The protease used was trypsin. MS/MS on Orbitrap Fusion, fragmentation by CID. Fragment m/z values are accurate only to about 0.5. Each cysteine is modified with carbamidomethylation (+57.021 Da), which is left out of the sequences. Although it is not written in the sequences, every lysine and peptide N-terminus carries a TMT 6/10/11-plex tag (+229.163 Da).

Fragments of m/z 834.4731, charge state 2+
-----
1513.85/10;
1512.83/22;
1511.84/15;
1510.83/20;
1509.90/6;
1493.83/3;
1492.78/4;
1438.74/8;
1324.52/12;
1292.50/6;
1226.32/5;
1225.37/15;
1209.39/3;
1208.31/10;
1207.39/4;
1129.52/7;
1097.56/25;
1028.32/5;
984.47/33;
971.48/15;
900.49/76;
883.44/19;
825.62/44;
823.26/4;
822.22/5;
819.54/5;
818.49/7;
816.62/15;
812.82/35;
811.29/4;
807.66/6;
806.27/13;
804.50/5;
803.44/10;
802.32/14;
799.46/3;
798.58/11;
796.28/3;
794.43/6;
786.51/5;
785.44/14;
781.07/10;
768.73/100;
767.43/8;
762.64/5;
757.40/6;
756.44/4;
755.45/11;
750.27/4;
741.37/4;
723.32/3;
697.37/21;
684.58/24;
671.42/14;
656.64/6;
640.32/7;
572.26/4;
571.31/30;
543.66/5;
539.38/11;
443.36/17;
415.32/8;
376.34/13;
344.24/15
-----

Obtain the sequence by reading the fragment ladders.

Precursor (2+) at m/z 834.4731: neutral mass 1666.932 Da.

We read the y series from the C-terminus, starting from water plus a proton (19.018):
y1 376.34: +357.32 = K(+229.16)
y2 539.38: +163.04 = Y
y3 640.32: +100.94 = T
y4 697.37: +57.05 = G
y? 883.44: +186.07 = a gap, perhaps W, or A + D, or E + G, or S + V
y? 984.47: +101.03 = T
y? 1097.56: +113.09 = L/I
How far from the last y ion to MH+? 570.38 = an unread stretch

b ions read from the N-terminal end; the starting point is a proton (1.007):
b1 344.24: +343.23 = N with the terminal +229.16
b2 443.36: +99.12 = V
b3 571.31: +127.95 = Q
b4 684.58: +113.27 = L/I
b5 785.44: +100.86 = T
b6 900.49: +115.05 = D
b7 971.48: +70.99 = A
b9 1129.52: +158.04 = a gap, perhaps A + S, or G + T
b10 1292.50: +162.98 = Y
Final b -> MH+ less water: 357.43 = K(+229.16)

The assignment is NVQLTDAGTYK, and calculation gives its mass as 1666.930 Da. The steps do not tell L from I, so the letters chosen there are not shown by the ladders.

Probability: 99%
Peak annotations: 376.34 [y1]; 539.38 [y2]; 640.32 [y3]; 697.37 [y4]; 883.44 [y6]; 984.47 [y7]; 1097.56 [y8]; 344.24 [b1]; 443.36 [b2]; 571.31 [b3]; 684.58 [b4]; 785.44 [b5]; 900.49 [b6]; 971.48 [b7]; 1129.52 [b9]; 1292.50 [b10]; 767.43 [b5-H2O]; 415.32 [a2]; 757.40 [a5]; 825.62 [parent-H2O++]; 572.26 [b3 13C]; 786.51 [b5 13C]